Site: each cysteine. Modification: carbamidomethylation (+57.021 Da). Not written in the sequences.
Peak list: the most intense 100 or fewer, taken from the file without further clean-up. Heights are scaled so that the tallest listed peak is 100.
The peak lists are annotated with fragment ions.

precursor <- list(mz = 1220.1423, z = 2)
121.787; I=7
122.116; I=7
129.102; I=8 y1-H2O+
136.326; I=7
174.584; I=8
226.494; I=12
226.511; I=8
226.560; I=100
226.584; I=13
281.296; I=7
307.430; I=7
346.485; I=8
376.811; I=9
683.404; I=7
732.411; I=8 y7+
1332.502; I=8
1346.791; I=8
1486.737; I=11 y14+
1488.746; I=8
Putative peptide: VVISISGEPAPQEGTIEWTGALGK
ID confidence: tentative
Neutral mass: 2438.270 Da

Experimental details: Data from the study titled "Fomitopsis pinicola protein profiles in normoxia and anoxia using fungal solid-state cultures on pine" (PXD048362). Derived from Fomitopsis pinicola. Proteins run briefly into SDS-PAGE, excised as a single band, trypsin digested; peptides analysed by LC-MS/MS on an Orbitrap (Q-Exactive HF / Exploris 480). Protein digestion was performed with trypsin. Recorded on Orbitrap Exploris 480.